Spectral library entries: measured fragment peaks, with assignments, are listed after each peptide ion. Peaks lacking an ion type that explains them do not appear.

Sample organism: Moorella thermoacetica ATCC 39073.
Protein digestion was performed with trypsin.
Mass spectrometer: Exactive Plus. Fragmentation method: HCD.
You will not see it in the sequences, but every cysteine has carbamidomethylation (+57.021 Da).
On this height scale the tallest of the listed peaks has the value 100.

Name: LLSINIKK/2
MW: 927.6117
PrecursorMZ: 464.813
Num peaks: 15
84.081 12 K-NH3 immonium
86.097 100 L/I immonium
129.102 22 y1-H2O
130.086 5 y1-NH3
147.113 9 y1
173.128 6 internal LS-CO
199.180 33 a2
200.140 3 internal IN-CO
201.123 14 internal LS
227.175 8 b2
228.134 3 internal IN
275.207 5 y2
315.166 9 internal SIN
702.451 19 y6
815.533 4 y7
Conf.: secure, 98%

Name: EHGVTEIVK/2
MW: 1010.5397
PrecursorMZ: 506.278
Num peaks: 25
72.082 86 V immonium
84.045 14 E-H2O immonium
84.081 56 K-NH3 immonium
86.097 100 L/I immonium
102.055 14 a1
110.071 55 H immonium
129.102 88 y1-H2O
130.086 54 y1-NH3
147.113 90 y1
246.181 37 y2
249.098 79 b2-H2O
267.108 55 b2
306.119 20 b3-H2O
324.129 12 b3
359.265 12 y3
387.187 15 internal GVTE
405.187 19 b4-H2O
441.755 49 y8++
497.272 36 precursor-H2O++
589.356 15 y5
635.277 28 b6-H2O
653.287 18 b6
745.445 60 y7
748.361 13 b7-H2O
766.370 13 b7
Conf.: secure, 99%

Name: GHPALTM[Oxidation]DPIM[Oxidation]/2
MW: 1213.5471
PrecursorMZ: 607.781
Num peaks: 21
86.097 44 L/I immonium
102.055 6 y1-CH4SO
110.072 18 H immonium
166.053 100 y1
167.093 7 a2
169.097 7 internal PA
183.149 25 internal PI-CO
195.088 33 b2
211.144 10 internal PI
279.137 10 y2
363.177 11 b4
376.190 25 y3
420.189 9 b8++
468.716 7 b9++
476.261 13 b5
491.215 5 y4
645.289 21 internal PALTM[Oxidation]D
775.374 7 b8-CH4SO
839.370 30 b8
985.512 5 b10-CH4SO
1049.507 8 b10
Conf.: secure, 99%